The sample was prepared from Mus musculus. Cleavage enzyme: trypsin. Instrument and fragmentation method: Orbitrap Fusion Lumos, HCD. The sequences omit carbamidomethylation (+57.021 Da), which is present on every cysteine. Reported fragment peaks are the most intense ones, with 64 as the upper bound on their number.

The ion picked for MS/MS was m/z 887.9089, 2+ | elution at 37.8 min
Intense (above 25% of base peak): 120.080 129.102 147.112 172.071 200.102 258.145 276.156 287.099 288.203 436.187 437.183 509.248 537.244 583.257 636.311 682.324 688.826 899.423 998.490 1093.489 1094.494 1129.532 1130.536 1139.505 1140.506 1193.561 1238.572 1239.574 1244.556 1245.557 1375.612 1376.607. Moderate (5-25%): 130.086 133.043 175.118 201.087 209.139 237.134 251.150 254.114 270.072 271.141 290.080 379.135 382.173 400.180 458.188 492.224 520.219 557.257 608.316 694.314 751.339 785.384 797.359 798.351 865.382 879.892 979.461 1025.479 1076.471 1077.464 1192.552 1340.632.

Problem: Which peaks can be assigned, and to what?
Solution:
m/z 147.112: y1
m/z 276.156: y2
m/z 436.187: y3
m/z 583.257: y4
m/z 682.324: y5
m/z 797.359: y6
m/z 1139.505: y9
m/z 1238.572: y10
m/z 172.071: b2
m/z 287.099: b3
m/z 400.180: b4
m/z 537.244: b5
m/z 636.311: b6
m/z 751.339: b7
m/z 865.382: b8
m/z 1093.489: b10
m/z 1192.552: b11
m/z 129.102: y1-H2O
m/z 130.086: y1-NH3
m/z 258.145: y2-H2O
m/z 270.072: b3-NH3
m/z 382.173: b4-H2O
m/z 520.219: b5-NH3
m/z 1076.471: b10-NH3
m/z 509.248: a5
m/z 608.316: a6
m/z 209.139: internal-HV-CO
m/z 237.134: internal-HV
m/z 251.150: internal-LH
m/z 290.080: internal-CE
m/z 458.188: internal-DNID
m/z 120.080: imm F
m/z 133.043: imm C(cam)
m/z 1193.561: b11 M+1

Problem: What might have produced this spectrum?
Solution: NGDLHVDNIDVFCEK (near certain, 99%)

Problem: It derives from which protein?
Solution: Probable imidazolonepropionase (Amdhd1, Q9DBA8), residues 221 to 235.

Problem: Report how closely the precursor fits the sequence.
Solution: Error in ppm: +2.3 (calculated m/z 887.9069).